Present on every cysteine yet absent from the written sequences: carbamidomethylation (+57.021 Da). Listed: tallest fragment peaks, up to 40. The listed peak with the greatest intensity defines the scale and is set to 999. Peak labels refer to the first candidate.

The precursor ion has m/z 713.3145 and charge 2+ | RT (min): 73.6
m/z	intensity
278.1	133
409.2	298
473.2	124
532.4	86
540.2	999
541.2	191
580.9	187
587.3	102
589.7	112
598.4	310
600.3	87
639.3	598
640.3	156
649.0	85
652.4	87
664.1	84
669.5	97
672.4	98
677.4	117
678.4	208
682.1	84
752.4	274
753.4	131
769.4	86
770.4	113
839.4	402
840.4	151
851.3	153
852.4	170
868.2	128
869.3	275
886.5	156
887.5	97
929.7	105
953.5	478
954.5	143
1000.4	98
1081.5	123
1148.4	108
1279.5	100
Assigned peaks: 278.1: y(2) +MK; 409.2: y(3) +M; 540.2: y(4) +M; 639.3: y(5) +V; 752.4: y(6) +L; 839.4: y(7) +S; 953.5: y(8) +N; 1081.5: y(9) +Q; 598.4: y(10)++ +N; 473.2: b(4); 587.3: b(5) +N; 886.5: b(8) +SLV; 1148.4: b(10) +MM; 1279.5: b(11) +M; 532.4: y(9)-H2O++; 769.4: b(7)-H2O; 770.4: b(7)-NH3; 869.3: b(8)-NH3; 1000.4: b(9)-NH3; 541.2: y(4) isotope; 640.3: y(5) isotope; 753.4: y(6) isotope; 840.4: y(7) isotope; 887.5: b(8) isotope; 954.5: y(8) isotope
Sequence: DDNQNSLVMMMK
Assignment confidence: high, 99%
PTMs: none
Molecular formula: C56H96N16O21S3
Monoisotopic mass: 1424.6098 Da
Mass error: +3.3 ppm
Share of listed intensity explained: 76%
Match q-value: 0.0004
Protein's organism: Mesomycoplasma hyopneumoniae
Neutral mass: 1424.614 Da

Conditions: The study covers Mesomycoplasma hyopneumoniae 232 and Mycoplasma feriruminatoris. Enzyme used for proteolysis: trypsin. Precursors were fragmented using CID; instrument: LTQ Orbitrap Velos. Fragment tolerance: 0.5 m/z.